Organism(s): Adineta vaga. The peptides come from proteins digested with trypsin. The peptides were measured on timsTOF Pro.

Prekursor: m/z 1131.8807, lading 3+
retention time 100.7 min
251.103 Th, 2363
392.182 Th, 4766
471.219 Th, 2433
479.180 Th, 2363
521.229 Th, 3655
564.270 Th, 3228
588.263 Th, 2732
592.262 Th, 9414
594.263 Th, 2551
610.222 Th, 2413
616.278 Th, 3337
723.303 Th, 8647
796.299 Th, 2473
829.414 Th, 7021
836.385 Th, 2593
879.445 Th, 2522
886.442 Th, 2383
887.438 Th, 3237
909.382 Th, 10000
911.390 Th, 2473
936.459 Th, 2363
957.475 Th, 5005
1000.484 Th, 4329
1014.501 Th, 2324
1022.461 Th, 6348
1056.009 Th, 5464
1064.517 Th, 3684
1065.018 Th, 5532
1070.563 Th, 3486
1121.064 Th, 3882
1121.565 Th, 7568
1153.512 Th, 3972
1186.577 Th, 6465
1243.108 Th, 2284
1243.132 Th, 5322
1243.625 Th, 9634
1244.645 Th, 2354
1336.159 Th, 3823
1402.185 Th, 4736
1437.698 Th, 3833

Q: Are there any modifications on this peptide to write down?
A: No, none to report.

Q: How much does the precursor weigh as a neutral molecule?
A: Subtract 1.00728 from the m/z and multiply the result by 3: 3392.620 Da.

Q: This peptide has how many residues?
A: The peptide has 29 residues.

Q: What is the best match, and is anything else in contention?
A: DYIEAMWLMLQQDVPEDFVIATGETHSVR
Chance of being right: 99%

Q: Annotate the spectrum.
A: 251.103 a2, 392.182 b3, 471.219 internal QQDV, 521.229 b4, 564.270 a5, 588.263 internal PEDFV, 592.262 b5, 723.303 b6, 829.414 y15++, 886.442 y8, 909.382 b7, 936.459 y17++, 957.475 y9, 1000.484 y18++, 1022.461 b8, 1056.009 y19-NH3++, 1064.517 y19++, 1065.018 y19++ M+1, 1070.563 y10, 1121.064 y20++, 1121.565 y20++ M+1, 1153.512 b9, 1186.577 y21++, 1243.132 y22++, 1243.625 y22++ M+1, 1336.159 y23++

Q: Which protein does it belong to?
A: GDP-mannose 4,6 dehydratase (EDS130_LOCUS6275, A0A813UY97, Adineta ricciae), residues 275 to 303 (shared; other genes: 7).